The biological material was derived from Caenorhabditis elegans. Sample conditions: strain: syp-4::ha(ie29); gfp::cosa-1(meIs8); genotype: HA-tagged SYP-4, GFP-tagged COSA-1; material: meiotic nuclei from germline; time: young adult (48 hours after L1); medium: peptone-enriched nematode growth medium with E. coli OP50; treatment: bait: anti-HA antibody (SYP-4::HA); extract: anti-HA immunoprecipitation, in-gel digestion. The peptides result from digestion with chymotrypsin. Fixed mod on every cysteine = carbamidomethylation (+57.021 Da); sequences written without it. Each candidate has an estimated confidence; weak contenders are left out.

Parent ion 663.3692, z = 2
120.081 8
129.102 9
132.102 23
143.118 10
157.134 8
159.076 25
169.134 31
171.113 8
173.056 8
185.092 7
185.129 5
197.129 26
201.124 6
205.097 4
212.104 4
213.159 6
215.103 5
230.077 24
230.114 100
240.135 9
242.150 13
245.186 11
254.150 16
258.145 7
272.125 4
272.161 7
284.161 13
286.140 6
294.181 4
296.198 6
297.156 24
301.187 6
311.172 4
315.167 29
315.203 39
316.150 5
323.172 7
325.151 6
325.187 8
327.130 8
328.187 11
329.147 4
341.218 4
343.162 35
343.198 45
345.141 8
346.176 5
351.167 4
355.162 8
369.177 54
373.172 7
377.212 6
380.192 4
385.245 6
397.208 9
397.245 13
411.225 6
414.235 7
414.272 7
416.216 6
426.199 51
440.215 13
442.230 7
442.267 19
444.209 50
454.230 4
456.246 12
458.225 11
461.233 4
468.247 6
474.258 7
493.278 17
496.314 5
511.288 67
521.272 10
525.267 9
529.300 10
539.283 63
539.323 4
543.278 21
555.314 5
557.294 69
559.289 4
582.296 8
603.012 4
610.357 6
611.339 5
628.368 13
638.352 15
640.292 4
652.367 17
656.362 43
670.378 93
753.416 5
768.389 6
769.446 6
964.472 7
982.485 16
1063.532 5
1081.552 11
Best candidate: TGAIVDVPVGDGLL [secure]
Modified residues: none
Molecular formula: C59H100N14O20
Theoretical neutral mass: 1324.7238 Da
Error: +0.0 ppm
Specificity: one end was not made by the enzyme
Residues the ladder does not order: T1-G2, G10-G12
Annotation:
  132.102 y1
  159.076 b2
  212.104 b3-H2O
  230.077 int GDG
  230.114 b3
  242.150 int GAI
  245.186 y2
  254.150 int PVG
  272.125 int VGD
  286.140 int DGL
  296.198 int VPV
  315.203 a4
  325.187 b4-H2O
  328.187 int IVD
  329.147 int VGDG
  341.218 int GAIV
  343.162 int GDGL
  343.198 b4
  369.177 int PVGD
  411.225 int VDVP
  414.272 a5
  426.199 int PVGDG
  442.267 b5
  456.246 y5-H2O
  474.258 y5
  529.300 a6
  539.283 b6-H2O
  555.314 y6-H2O
  557.294 b6
  628.368 a7
  638.352 b7-H2O
  652.367 y7-H2O
  656.362 b7
  670.378 y7
  753.416 b8
  769.446 y8
  1081.552 b12